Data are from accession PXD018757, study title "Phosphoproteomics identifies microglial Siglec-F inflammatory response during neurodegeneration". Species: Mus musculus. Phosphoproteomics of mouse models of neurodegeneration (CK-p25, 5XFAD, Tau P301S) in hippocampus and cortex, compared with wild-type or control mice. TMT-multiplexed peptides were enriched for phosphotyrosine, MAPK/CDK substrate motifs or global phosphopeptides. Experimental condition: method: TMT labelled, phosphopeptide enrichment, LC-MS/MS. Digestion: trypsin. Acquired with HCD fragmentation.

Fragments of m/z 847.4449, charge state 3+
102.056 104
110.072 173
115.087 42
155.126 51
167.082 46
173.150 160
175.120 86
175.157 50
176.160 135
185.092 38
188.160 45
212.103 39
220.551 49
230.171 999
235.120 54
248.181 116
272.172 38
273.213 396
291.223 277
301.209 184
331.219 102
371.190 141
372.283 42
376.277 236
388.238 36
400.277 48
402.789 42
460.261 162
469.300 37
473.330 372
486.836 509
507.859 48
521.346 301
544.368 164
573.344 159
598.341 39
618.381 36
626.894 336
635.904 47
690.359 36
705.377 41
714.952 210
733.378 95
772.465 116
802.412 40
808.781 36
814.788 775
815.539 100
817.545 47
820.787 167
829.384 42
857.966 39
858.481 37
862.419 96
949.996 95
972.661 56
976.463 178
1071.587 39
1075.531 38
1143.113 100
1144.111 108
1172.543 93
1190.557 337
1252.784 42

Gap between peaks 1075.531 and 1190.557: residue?
The residue mass of aspartate (D) is 115.027, which matches the gap of 115.026.

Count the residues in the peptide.
16 amino acid residues.

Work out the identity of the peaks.
230.171 -> tag ion | 814.788 -> precursor-H3PO4(3+) | 486.836 -> y5(2+) | 1190.557 -> b8 | 626.894 -> y8-H3PO4(2+) | 521.346 -> y6-H3PO4(2+) | 376.277 -> y1 | 976.463 -> b6 | 460.261 -> b2 | 573.344 -> b3 | 102.056 -> immonium E | 331.219 -> b1 | 862.419 -> b5 | 733.378 -> b4 | 1172.543 -> b8-H2O | 972.661 -> y5 | 1252.784 -> y8-H3PO4 | 402.789 -> y3(2+) | 705.377 -> a4 | 1075.531 -> b7

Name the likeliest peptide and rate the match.
[TMT6plex]-TELC[Carbamidomethyl]ENVDPNS[Phospho]PAAK[TMT6plex]K[TMT6plex]
Estimated probability: 99%